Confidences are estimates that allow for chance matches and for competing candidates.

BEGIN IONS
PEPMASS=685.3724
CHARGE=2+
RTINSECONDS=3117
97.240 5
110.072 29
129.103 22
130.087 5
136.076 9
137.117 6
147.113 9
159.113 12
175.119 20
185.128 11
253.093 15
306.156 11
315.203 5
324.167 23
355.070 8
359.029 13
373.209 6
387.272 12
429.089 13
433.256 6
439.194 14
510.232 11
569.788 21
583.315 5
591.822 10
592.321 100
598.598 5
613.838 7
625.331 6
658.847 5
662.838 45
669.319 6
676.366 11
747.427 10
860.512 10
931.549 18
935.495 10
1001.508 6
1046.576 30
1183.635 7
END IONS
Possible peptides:
1. SVHDALC(nem)VVK(+8)R(+10), near certain, 99%
PTMs: N-ethylmaleimide on C7, a heavy SILAC label on K10 and a heavy SILAC label on R11
Molecular formula: C46[13C]12H98N12[15N]6O17S
Intensity explained: 55%
Bond coverage: 6 of 10
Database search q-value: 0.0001
Protein: T-complex protein 1 subunit alpha (CCT1, P12613)
Protein positions: 394-404
Interpreted peaks:
110.07: Imm-H
159.11: a2
185.13: y1
253.09: internal HD
306.16: b3-H2O
324.17: b3
439.19: b4
510.23: b5
583.32: y9-H2O^2+
592.32: y9^2+
676.37: precursor-H2O^2+
747.43: y5
860.51: y6
931.55: y7
1046.58: y8
1183.64: y9

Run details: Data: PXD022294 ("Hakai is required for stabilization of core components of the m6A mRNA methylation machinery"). Sample: Drosophila melanogaster. Sample details: strain: S2R+; material: cells; silac mix: Hakai knockdown (heavy) vs lacZ control knockdown (light), forward. Protein digestion was performed with trypsin. The mass spectrometer used was Q Exactive Plus, with HCD as the fragmentation method.